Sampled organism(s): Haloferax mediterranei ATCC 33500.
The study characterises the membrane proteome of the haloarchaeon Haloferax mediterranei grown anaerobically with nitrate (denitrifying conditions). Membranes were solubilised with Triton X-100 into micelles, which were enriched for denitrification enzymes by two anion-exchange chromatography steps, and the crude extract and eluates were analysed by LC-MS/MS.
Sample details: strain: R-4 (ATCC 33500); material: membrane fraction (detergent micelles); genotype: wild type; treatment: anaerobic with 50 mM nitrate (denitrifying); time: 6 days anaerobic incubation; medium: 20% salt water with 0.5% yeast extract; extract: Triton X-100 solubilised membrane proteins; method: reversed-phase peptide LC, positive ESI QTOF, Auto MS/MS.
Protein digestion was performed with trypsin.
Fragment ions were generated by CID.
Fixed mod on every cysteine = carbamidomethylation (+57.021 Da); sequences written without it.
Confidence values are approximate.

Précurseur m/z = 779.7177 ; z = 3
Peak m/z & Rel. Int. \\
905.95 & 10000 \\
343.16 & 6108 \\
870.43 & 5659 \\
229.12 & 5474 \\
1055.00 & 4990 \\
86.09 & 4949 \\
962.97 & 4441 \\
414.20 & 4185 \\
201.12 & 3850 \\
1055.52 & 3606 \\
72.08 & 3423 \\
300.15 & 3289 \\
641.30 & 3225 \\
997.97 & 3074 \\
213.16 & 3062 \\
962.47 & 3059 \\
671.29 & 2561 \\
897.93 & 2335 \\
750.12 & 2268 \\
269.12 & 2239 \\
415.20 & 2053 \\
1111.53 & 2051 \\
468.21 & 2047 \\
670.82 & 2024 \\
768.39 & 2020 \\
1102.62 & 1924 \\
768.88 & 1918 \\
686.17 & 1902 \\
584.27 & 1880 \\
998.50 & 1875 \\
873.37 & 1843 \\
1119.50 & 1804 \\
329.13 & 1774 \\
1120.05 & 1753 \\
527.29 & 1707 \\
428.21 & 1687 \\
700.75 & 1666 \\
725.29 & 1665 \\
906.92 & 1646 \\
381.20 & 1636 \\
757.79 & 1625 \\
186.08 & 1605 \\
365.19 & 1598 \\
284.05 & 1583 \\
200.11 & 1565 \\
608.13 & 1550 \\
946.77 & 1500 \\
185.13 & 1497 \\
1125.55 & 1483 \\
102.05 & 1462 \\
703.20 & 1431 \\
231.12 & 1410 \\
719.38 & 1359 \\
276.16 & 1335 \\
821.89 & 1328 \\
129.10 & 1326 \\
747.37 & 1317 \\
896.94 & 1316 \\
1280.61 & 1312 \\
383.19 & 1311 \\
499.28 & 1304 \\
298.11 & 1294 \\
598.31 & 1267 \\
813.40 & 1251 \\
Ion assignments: y16 2+ at 870.43 | y17 2+ +A at 905.95 | y18 2+ +L at 962.47 | b2 +VE at 229.12 | b3 +N at 343.16 | b4 +A at 414.20 | b5 +L at 527.29 | b6 +A at 598.31 | y17-H2O 2+ at 896.94 | a2 at 201.12 | internal ENAL at 428.21 | immonium V at 72.08 | immonium L/I at 86.09 | y18 2+ 13C at 962.97
Putative IDs: {"VENALADTSGVLDYETRPTTGK": "60%"}